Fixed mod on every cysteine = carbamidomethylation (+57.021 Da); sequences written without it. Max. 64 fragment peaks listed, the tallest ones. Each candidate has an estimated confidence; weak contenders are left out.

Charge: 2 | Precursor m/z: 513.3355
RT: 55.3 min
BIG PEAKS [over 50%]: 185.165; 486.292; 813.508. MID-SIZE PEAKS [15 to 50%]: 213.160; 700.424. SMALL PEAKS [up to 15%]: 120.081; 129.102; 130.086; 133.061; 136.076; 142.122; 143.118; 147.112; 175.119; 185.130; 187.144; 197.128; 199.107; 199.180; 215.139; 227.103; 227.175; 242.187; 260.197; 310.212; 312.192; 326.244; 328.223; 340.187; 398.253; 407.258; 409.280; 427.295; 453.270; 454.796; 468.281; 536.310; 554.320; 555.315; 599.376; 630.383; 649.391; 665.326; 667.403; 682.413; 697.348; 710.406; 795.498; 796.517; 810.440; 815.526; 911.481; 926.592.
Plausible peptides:
#1 VILTIPEIK - very high
Chemical formula: C49H88N10O13
Precursor mass error: +3.1 ppm
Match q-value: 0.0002
Neutral mass: 1024.656 Da
Stretches of unproven order: P6-E7
Fragment ions: 185.165 = a2; 813.508 = y7; 486.292 = y4; 213.160 = b2; 700.424 = y6; 599.376 = y5; 260.197 = y2; 340.187 = int. IPE; 227.103 = int. PE; 926.592 = y8; 795.498 = y7-H2O; 215.139 = int. LT; 187.144 = int. LT-CO; 310.212 = int. ILT-H2O; 199.180 = int. IL-CO; 409.280 = b4-H2O; 147.112 = y1; 227.175 = int. IL; 129.102 = y1-H2O; 197.128 = int. LT-H2O; 326.244 = b3; 468.281 = y4-H2O; 312.192 = int. TIP; 427.295 = b4; 407.258 = y7^2; 130.086 = y1-NH3; 454.796 = y8-H2O^2; 398.253 = y7-H2O^2; 453.270 = int. IPEI; 242.187 = y2-H2O; 199.107 = int. PE-CO; 328.223 = int. ILT; 682.413 = y6-H2O

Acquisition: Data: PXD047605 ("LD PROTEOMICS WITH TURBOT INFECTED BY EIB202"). Organism of origin: Scophthalmus maximus. The digest was prepared with trypsin. MS/MS on Q Exactive HF, fragmentation by HCD.